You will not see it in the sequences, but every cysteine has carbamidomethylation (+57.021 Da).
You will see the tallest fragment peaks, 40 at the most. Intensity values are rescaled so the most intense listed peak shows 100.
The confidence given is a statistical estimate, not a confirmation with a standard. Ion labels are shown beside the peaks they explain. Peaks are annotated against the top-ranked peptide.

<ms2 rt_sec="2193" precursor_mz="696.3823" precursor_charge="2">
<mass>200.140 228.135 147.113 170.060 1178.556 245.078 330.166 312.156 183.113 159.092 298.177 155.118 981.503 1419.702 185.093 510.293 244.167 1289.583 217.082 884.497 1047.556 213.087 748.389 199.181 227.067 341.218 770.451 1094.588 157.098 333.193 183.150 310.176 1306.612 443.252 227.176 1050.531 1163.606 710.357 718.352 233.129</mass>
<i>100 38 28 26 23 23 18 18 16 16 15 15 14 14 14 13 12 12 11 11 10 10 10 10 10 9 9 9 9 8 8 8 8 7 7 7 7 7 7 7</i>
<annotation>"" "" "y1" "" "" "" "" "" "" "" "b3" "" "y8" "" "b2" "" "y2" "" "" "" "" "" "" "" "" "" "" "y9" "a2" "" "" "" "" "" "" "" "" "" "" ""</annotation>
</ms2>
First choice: SPLLGFQELYPK
Confidence in the match: 90%
Runners-up: none in contention
Monoisotopic mass: 1390.7497 Da
Precursor error: +0.3 ppm
Matched intensity: 17%
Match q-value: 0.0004
Residues the ladder does not order: S1-P2, G5-Y10
Probably mixed in: NIIDTILQSDDITDEQKK [z=3] - b2 = 228.14, b3 = 341.22, y6 = 748.39, y10 = 1178.56, y11 = 1306.61, y12 = 1419.70

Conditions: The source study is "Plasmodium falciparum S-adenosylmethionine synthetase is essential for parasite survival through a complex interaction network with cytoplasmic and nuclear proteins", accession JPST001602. Digestion of the proteins employed trypsin. Dissociation method: HCD.